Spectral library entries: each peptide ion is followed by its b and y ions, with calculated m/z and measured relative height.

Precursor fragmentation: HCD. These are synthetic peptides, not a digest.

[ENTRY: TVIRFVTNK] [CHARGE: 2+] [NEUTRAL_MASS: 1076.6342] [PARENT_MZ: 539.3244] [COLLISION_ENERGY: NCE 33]
peak_mz I(rel) Ion
147.113 91 y(1)
201.123 60 b(2)
261.156 65 y(2)
309.192 5 b(5)^2+
362.203 41 y(3)
439.266 15 y(7)^2+
461.272 6 y(4)
470.309 38 b(4)
488.801 12 y(8)^2+
608.340 10 y(5)
617.377 52 b(5)
716.445 91 b(6)
764.441 22 y(6)
817.493 86 b(7)
877.525 87 y(7)
931.536 100 b(8)
976.594 9 y(8)

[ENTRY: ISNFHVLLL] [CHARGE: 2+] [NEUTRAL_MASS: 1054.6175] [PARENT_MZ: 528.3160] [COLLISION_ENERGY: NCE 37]
peak_mz I(rel) Ion
132.102 30 y(1)
201.123 11 b(2)
245.186 21 y(2)
300.150 8 b(5)^2+
315.166 4 b(3)
349.685 5 b(6)^2+
462.235 5 b(4)
594.397 3 y(5)
599.294 54 b(5)
698.362 100 b(6)
811.446 31 b(7)
924.530 2 b(8)
942.541 3 y(8)

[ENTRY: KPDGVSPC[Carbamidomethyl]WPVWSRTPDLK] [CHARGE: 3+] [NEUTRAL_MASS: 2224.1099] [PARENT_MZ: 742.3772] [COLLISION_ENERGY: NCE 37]
peak_mz I(rel) Ion
147.113 56 y(1)
226.155 12 b(2)
260.197 48 y(2)
341.182 39 b(3)
472.277 10 y(4)
497.272 28 b(5)
584.304 44 b(6)
599.833 7 y(10)^2+
681.357 7 b(7)
816.457 24 y(7)
841.387 41 b(8)
864.930 6 y(14)^2+
983.467 7 b(17)^2+
1000.488 7 y(17)^2+
1002.537 53 y(8)
1027.467 13 b(9)
1101.605 22 y(9)
1198.658 100 y(10)
1384.737 8 y(11)
1641.821 11 y(13)

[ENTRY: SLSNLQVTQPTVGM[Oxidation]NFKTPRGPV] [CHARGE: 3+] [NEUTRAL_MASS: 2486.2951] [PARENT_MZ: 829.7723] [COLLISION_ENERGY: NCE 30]
peak_mz I(rel) Ion
201.123 25 b(2)
215.139 4 y(2)
288.155 5 b(3)
402.198 10 b(4)
515.282 23 b(5)
525.314 30 y(5)
610.316 9 y(11)^2+
626.362 18 y(6)
643.341 8 b(6)
659.850 3 y(12)^2+
710.374 3 y(13)^2+
742.409 8 b(7)
754.457 7 y(7)
758.901 100 y(14)^2+
822.930 9 y(15)^2+
873.454 63 y(16)^2+
922.988 38 y(17)^2+
987.017 31 y(18)^2+
1043.559 10 y(19)^2+
1144.097 8 y(21)^2+
1219.625 13 y(11)
1318.694 4 y(12)
1516.794 14 y(14)

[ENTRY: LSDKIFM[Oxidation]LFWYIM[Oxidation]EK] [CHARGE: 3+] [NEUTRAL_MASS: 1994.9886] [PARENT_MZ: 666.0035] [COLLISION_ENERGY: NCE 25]
peak_mz I(rel) Ion
147.113 4 y(1)
201.123 16 b(2)
423.191 12 y(3)
426.220 23 b(7)^2+
443.212 15 y(6)^2+
482.762 24 b(8)^2+
516.747 12 y(7)^2+
536.275 26 y(4)
556.296 5 b(9)^2+
557.329 5 b(5)
649.336 13 b(10)^2+
699.338 53 y(5)
851.433 20 b(7)
885.417 100 y(6)
898.444 11 y(13)^2+
941.960 21 y(14)^2+
964.517 49 b(8)
1032.486 18 y(7)
1111.586 30 b(9)

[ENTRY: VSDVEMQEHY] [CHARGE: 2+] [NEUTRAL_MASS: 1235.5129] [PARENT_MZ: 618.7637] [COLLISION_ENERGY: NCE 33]
peak_mz I(rel) Ion
182.081 7 y(1)
187.108 80 b(2)
302.135 88 b(3)
319.140 95 y(2)
401.203 8 b(4)
448.183 31 y(3)
468.200 6 y(7)^2+
530.246 3 b(5)
576.241 27 y(4)
707.282 75 y(5)
836.324 100 y(6)
935.393 45 y(7)
1050.420 60 y(8)
1137.452 75 y(9)

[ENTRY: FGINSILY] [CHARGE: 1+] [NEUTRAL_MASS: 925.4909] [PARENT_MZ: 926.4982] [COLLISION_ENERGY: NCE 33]
peak_mz I(rel) Ion
182.081 4 y(1)
205.097 30 b(2)
295.165 28 y(2)
318.181 100 b(3)
432.224 81 b(4)
519.256 98 b(5)
632.340 42 b(6)
745.424 12 b(7)

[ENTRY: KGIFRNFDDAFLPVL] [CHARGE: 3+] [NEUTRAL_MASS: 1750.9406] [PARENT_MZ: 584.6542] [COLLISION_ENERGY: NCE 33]
peak_mz I(rel) Ion
132.102 39 y(1)
231.170 7 y(2)
328.223 29 y(3)
489.761 2 b(8)^2+
547.275 10 b(9)^2+
582.793 42 b(10)^2+
656.328 100 b(11)^2+
712.870 65 b(12)^2+
761.396 4 b(13)^2+
810.930 1 b(14)^2+
978.516 1 b(8)
1093.542 2 b(9)
1164.580 2 b(10)

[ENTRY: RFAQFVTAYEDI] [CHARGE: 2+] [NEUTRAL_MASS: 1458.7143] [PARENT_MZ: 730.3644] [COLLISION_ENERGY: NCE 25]
peak_mz I(rel) Ion
132.102 19 y(1)
247.129 56 y(2)
375.214 8 b(3)
376.171 15 y(3)
425.732 10 b(7)^2+
461.251 13 b(8)^2+
503.272 12 b(4)
539.235 17 y(4)
542.782 12 b(9)^2+
607.304 6 b(10)^2+
610.272 5 y(5)
650.341 14 b(5)
664.817 3 b(11)^2+
711.320 13 y(6)
749.409 67 b(6)
810.388 2 y(7)
850.457 41 b(7)
921.494 100 b(8)
1084.557 53 b(9)
1213.600 50 b(10)
1328.627 25 b(11)

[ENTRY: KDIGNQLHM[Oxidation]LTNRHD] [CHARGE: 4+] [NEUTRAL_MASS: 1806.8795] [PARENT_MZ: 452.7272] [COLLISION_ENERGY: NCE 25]
peak_mz I(rel) Ion
134.045 29 y(1)
451.711 14 y(7)^2+
484.565 29 y(12)^3+
520.241 100 y(8)^2+
522.260 29 y(13)^3+
560.602 43 y(14)^3+
576.783 29 y(9)^2+
656.336 14 b(6)
726.344 71 y(12)^2+

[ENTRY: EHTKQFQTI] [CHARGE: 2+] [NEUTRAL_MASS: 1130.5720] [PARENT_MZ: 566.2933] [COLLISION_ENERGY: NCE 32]
peak_mz I(rel) Ion
132.102 44 y(1)
233.150 75 y(2)
267.109 100 b(2)
386.193 13 b(6)^2+
501.772 15 y(8)^2+
624.310 18 b(5)
764.430 10 y(6)
771.378 18 b(6)
865.478 32 y(7)
899.437 19 b(7)

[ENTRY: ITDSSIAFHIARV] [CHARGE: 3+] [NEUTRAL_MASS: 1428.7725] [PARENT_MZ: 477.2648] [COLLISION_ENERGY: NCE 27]
peak_mz I(rel) Ion
118.086 2 y(1)
215.139 26 b(2)
274.187 4 y(2)
298.187 6 y(5)^2+
330.166 2 b(3)
345.224 12 y(3)
371.722 5 y(6)^2+
407.240 10 y(7)^2+
458.309 14 y(4)
463.782 10 y(8)^2+
504.230 2 b(5)
507.298 13 y(9)^2+
550.814 35 y(10)^2+
595.367 24 y(5)
608.328 90 y(11)^2+
658.852 100 y(12)^2+
742.436 23 y(6)
813.473 31 y(7)
926.557 4 y(8)
972.479 2 b(9)
1013.589 3 y(9)
1100.621 3 y(10)